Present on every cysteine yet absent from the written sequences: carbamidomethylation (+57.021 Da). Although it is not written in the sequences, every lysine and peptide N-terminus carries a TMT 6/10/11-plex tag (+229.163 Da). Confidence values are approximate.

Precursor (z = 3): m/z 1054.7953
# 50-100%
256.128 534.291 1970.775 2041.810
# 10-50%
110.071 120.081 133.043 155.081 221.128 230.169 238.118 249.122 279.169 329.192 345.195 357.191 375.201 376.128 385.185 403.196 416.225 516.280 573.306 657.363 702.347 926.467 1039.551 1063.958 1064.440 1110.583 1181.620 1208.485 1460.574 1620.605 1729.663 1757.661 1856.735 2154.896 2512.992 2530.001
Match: DIDECSDGSHDCHVNAICTNVPGTFL (prob. 99%)
PTMs: only the fixed ones
Calculated mass: 3161.3691 Da
Matched intensity: 82%
Bonds covered: 15 of 25
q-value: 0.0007
Protein match: EGF-like domain-containing protein (NEMVEDRAFT_v1g80370, A7RGE4)
Location: 582-607
Observed mass: 3161.364 Da
Residues the ladder does not order: I2-D3, C5-D7, G8-S9, H10-D11, C18-N20, P22-T24, F25-L26
Fragment matches:
immonium H: 110.071
immonium F: 120.081
immonium C(cam): 133.043
int. PG: 155.081
int. TF-CO: 221.128
whole tag: 230.169
int. PGT-H2O: 238.118
int. TF: 249.122
int. PGT: 256.128
y(2): 279.169
b(1): 345.195
int. CTN: 376.128
int. PGTF: 403.196
y(5)-H2O: 516.280
y(5): 534.291
b(3): 573.306
b(4): 702.347
b(7): 1064.440
b(9): 1208.485
b(11): 1460.574
b(12): 1620.605
a(13): 1729.663
b(13): 1757.661
b(14): 1856.735
b(15): 1970.775
b(16): 2041.810
b(17): 2154.896
b(20)-NH3: 2512.992
b(20): 2530.001

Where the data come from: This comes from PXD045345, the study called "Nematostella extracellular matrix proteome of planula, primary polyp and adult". The analysed material came from Nematostella vectensis. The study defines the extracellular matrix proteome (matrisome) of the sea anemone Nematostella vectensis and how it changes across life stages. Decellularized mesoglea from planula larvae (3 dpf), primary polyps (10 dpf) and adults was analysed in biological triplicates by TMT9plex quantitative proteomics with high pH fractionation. Recorded for this sample: material: decellularized mesoglea (extracellular matrix). Digestion was done with trypsin. The measurements were made on Q Exactive.